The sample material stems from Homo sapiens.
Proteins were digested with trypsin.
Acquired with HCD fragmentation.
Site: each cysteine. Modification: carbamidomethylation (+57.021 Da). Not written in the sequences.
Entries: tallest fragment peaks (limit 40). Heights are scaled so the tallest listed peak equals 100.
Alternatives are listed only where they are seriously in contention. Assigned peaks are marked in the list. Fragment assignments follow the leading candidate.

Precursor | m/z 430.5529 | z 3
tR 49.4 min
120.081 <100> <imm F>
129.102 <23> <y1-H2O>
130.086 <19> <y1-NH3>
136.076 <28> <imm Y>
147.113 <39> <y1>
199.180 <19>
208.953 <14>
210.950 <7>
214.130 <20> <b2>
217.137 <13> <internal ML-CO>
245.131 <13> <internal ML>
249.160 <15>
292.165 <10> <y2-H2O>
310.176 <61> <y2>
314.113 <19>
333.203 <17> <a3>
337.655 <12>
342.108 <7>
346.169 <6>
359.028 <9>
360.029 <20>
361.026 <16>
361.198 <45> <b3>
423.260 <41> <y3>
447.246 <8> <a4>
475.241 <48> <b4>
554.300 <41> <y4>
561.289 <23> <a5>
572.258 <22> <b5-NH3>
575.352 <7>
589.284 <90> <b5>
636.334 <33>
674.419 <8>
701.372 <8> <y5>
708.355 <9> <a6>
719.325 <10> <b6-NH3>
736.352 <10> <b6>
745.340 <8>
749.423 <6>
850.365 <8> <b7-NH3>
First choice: RGFNNFMLYK
Posterior probability: 0.99
Could also be: none in contention
PTMs: none
Mass error: -1.4 ppm
Cleavages seen: 8 of 9
Source protein: Killer cell immunoglobulin-like receptor 3DL2 (KIR3DL2, P43630)
Residues: 53-62
Organism: Homo sapiens
Measured neutral mass: 1288.637 Da
Order not shown by the fragments: R1-G2